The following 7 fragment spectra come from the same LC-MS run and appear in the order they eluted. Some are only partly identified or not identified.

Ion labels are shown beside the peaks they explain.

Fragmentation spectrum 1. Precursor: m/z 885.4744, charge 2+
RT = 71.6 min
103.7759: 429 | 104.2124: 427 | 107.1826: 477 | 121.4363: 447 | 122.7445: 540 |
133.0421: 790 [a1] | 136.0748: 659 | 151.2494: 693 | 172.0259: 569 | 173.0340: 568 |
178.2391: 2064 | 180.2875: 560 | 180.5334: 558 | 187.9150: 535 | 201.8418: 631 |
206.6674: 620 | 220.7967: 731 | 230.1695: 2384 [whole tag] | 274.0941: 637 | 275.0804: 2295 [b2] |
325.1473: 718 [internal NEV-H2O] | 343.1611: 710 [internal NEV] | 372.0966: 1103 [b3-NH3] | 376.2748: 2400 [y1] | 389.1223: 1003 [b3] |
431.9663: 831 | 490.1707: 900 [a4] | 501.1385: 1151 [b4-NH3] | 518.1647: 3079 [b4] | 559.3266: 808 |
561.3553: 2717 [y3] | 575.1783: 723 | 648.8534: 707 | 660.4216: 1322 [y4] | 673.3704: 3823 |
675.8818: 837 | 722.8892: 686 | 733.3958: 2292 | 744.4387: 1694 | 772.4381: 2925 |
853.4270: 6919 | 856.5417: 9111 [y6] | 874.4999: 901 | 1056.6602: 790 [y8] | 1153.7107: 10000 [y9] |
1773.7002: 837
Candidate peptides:
1. C(+57.02)NNEVPTVPVVGQK(+229.16) (high)

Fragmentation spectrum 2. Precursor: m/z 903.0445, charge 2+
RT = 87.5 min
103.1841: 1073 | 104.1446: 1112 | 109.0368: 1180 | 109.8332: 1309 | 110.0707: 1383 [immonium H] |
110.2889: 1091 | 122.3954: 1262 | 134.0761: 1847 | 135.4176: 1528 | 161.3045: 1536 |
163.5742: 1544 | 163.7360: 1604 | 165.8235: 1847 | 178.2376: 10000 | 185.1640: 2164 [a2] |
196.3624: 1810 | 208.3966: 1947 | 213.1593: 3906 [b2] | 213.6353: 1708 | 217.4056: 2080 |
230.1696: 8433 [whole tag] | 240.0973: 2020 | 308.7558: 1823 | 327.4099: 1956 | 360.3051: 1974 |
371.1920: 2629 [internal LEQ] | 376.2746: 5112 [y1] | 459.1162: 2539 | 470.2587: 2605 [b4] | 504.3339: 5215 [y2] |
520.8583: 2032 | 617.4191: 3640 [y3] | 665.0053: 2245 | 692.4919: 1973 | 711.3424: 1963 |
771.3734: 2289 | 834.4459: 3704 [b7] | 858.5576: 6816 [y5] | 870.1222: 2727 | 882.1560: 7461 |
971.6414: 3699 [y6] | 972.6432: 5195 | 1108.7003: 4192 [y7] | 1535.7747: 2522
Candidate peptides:
1. VLEQVQHIQLLQK(+229.16) (high)

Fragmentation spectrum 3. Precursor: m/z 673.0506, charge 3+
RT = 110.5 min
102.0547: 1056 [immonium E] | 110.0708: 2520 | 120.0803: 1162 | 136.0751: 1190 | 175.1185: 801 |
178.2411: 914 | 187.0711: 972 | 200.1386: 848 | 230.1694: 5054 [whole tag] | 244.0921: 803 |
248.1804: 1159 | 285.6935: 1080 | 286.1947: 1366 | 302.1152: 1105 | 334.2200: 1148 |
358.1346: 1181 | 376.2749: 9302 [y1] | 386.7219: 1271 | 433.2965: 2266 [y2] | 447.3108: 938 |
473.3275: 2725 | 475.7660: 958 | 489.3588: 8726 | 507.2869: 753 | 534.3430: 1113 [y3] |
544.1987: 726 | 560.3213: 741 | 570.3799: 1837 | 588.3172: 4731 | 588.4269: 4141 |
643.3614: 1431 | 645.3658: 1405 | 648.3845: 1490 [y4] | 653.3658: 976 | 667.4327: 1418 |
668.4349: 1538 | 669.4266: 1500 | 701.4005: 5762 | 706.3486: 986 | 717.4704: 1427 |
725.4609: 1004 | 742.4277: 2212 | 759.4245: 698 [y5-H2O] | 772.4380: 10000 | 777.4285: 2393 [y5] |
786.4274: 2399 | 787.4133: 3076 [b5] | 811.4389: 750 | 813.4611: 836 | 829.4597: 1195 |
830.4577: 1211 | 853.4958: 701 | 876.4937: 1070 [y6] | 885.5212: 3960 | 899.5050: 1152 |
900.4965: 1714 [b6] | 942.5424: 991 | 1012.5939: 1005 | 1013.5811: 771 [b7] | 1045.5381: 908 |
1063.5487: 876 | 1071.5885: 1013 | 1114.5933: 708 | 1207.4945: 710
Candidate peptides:
1. (+229.16)-VNTQN(+0.98)LLQVENTGK(+229.16) (low)
2. (+229.16)-VN(+0.98)TQNLLQVENTGK(+229.16) (very low)
3. (+229.16)-VNTQ(+0.98)NLLQVENTGK(+229.16) (very low)
Too few site-determining ions to place the modification firmly.

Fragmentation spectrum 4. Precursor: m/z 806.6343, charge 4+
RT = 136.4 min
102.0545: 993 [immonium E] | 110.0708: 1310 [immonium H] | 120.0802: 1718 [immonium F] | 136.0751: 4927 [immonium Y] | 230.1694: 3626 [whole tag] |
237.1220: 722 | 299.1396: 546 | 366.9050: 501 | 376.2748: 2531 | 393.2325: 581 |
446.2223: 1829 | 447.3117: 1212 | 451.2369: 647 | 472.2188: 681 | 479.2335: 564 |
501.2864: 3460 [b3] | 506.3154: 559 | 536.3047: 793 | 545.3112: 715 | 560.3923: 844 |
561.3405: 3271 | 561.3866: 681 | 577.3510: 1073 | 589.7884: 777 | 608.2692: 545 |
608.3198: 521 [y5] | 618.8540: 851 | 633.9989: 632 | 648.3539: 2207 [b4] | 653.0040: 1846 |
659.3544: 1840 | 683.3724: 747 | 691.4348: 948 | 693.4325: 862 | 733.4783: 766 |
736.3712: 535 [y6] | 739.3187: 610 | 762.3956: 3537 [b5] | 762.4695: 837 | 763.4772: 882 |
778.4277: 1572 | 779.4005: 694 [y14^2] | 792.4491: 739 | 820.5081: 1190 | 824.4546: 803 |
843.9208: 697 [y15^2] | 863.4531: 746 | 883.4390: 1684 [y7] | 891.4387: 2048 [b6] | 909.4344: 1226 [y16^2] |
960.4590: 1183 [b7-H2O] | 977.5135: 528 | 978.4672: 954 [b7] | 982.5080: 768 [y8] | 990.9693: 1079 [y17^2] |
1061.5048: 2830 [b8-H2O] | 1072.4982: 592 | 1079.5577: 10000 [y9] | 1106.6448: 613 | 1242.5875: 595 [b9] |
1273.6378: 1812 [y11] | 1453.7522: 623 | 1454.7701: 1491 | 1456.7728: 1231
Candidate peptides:
1. (+229.16)-VGDFNESTYYMEGNLGHPVFQTQFGR picked at isotope +1 (high)

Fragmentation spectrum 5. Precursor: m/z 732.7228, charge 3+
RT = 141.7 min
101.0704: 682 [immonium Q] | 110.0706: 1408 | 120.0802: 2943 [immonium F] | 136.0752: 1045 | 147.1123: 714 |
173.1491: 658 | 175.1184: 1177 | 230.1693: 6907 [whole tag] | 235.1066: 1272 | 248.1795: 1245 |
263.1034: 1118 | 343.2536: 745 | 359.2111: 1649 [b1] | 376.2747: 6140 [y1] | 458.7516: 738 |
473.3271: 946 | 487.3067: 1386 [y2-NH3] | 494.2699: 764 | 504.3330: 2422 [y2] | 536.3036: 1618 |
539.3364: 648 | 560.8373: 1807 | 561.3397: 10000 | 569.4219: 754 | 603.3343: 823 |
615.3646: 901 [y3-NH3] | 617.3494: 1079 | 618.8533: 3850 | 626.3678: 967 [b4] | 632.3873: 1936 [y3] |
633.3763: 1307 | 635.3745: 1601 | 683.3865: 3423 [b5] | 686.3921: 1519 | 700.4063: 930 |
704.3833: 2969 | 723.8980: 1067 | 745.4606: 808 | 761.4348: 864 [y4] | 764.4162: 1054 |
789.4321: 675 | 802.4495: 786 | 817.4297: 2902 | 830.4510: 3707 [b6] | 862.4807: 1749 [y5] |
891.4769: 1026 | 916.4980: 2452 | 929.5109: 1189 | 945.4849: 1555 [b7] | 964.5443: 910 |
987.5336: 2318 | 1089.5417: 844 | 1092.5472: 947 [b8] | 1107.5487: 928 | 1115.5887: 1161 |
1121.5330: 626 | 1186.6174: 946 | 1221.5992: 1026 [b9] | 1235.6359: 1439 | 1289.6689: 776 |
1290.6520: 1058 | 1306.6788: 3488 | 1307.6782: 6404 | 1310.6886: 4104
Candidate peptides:
1. (+229.16)-EPGLGFN(+0.98)FELTEQQK(+229.16) (high)

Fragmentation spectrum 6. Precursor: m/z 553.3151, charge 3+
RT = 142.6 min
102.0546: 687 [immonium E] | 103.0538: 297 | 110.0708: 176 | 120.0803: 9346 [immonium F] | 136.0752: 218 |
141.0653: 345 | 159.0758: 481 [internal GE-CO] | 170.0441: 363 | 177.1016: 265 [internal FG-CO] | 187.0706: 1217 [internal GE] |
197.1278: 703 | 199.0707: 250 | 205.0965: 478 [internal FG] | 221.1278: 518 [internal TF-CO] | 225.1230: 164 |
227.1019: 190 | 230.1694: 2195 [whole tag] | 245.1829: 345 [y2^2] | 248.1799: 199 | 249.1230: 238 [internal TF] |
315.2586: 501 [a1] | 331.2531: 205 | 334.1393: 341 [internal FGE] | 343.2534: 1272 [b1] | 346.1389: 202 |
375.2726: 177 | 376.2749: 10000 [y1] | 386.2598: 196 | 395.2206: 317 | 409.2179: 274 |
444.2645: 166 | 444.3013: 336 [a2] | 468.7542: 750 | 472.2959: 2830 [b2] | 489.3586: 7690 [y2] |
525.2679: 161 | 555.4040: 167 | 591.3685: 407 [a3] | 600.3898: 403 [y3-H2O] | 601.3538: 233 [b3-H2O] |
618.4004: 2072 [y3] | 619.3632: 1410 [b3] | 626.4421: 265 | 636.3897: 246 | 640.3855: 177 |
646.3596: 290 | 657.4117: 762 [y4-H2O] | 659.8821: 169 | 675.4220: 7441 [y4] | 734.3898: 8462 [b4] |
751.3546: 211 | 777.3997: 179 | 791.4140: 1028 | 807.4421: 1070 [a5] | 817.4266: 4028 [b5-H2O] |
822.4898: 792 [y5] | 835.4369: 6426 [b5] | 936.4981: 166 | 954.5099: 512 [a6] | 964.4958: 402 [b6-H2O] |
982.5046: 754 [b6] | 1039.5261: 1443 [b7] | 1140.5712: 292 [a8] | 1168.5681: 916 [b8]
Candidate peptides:
1. (+229.16)-IEFDTFGELK(+229.16) picked at isotope +1 (high)

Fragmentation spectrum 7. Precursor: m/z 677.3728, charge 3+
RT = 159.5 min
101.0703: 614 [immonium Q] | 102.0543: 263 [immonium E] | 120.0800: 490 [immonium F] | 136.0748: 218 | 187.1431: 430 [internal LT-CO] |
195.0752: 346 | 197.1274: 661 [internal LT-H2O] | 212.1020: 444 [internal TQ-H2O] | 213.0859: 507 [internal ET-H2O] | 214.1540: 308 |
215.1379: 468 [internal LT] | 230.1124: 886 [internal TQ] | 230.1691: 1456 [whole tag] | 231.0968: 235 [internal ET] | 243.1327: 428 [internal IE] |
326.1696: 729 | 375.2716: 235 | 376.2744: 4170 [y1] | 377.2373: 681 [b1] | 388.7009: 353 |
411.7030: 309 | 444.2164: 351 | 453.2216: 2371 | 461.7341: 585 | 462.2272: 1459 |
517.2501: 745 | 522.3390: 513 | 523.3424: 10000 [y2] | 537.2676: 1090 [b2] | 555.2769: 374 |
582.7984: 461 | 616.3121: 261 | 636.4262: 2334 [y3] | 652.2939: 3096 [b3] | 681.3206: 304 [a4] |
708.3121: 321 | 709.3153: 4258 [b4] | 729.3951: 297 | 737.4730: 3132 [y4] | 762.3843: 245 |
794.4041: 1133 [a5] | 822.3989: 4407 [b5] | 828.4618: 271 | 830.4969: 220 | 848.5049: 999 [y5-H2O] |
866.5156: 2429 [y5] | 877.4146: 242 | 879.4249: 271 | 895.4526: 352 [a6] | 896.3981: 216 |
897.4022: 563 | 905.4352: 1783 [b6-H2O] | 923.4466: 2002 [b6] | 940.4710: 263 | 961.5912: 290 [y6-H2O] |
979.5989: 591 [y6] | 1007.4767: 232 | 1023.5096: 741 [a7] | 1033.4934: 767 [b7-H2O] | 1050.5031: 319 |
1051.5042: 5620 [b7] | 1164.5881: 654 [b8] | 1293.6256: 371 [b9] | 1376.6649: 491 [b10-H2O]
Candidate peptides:
1. (+229.16)-FC(+57.02)N(+0.98)GLTQIETLFK(+229.16) (high)

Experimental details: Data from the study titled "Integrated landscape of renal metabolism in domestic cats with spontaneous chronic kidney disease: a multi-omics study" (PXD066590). The biological material was derived from Felis catus. Experimental condition: material: kidney cortex. Proteins were cut into peptides with trypsin. Instrument used: Orbitrap Fusion Lumos.